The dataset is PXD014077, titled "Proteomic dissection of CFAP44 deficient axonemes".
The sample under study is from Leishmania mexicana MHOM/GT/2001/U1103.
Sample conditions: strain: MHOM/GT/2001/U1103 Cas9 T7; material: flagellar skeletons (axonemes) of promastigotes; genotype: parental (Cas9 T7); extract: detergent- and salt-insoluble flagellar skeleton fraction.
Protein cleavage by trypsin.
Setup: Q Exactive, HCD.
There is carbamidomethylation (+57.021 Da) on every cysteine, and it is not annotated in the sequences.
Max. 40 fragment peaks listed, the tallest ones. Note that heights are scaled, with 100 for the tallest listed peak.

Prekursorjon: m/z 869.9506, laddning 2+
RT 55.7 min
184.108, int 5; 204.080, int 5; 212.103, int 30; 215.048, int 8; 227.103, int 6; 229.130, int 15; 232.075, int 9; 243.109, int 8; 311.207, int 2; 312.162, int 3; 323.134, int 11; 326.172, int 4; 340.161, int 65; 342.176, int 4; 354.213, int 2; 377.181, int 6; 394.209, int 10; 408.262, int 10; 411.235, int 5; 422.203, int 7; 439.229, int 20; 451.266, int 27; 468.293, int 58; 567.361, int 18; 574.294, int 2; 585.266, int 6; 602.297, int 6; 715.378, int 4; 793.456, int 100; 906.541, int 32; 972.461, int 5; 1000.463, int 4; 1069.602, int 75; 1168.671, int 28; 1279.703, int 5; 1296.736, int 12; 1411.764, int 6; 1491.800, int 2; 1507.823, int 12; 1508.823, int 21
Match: ACPNQVYLPEVPPVR
Probability correct: 99%
PTMs: only the fixed ones
Theoretical neutral mass: 1737.8872 Da
Error: -0.3 ppm
Intensity explained: 84%
Bond coverage: 8 of 14
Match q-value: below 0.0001
Precursor neutral mass: 1737.887 Da
Ions assigned: 793.456 [y7], 1069.602 [y9], 340.161 [PNQ internal], 468.293 [y4], 906.541 [y8], 212.103 [PN internal], 1168.671 [y10], 451.266 [y4-NH3], 1508.823 [y13 M+1], 439.229 [PNQV internal], 567.361 [y5], 1296.736 [y11], 1507.823 [y13], 232.075 [b2], 243.109 [NQ internal], 602.297 [PNQVY internal], 227.103 [PE internal], 1279.703 [y11-NH3], 184.108 [PN-CO internal], 204.080 [a2], 326.172 [PEV internal], 342.176 [NQV internal], 715.378 [PNQVYL internal], 354.213 [y3-NH3]